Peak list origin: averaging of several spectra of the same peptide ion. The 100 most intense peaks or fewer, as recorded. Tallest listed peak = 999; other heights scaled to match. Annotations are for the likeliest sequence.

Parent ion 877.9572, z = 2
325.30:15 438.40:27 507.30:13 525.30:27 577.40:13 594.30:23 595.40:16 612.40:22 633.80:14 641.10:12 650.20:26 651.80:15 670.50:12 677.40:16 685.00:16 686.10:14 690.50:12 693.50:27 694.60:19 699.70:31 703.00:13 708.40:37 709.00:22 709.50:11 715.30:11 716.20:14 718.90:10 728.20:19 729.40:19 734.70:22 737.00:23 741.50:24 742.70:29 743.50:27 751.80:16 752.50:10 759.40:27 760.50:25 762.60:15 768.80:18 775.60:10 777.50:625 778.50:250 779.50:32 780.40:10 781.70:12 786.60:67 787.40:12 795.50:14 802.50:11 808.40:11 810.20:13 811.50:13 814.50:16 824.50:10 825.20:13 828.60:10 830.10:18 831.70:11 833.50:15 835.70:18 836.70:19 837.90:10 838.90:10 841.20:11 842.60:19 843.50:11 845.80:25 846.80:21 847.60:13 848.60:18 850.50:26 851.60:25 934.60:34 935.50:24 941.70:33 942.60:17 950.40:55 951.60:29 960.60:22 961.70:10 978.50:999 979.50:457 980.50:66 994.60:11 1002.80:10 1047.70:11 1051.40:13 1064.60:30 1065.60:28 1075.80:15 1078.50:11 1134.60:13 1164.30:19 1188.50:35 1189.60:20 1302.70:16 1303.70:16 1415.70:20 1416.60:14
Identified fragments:
- 978.50: b10
- 777.50: y7
- 979.50: b10 isotope
- 1188.50: b12
- 759.40: y7-H2O
- 1415.70: b14
- 1189.60: b12 isotope
- 1416.60: b14 isotope
Proposed sequence: VYRGGSGTTVPLNLSSF (almost certain)
PTMs: none
Molecular formula: C78H123N21O25
Theoretical neutral mass: 1753.8999 Da
Protein: Verprolin (vrp1, Q9P6R1)
Location: 293-309
Species: Schizosaccharomyces pombe

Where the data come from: Species: Schizosaccharomyces pombe. Dissociation method: CID. Fragments were measured at unit resolution, so match them within 0.5 m/z.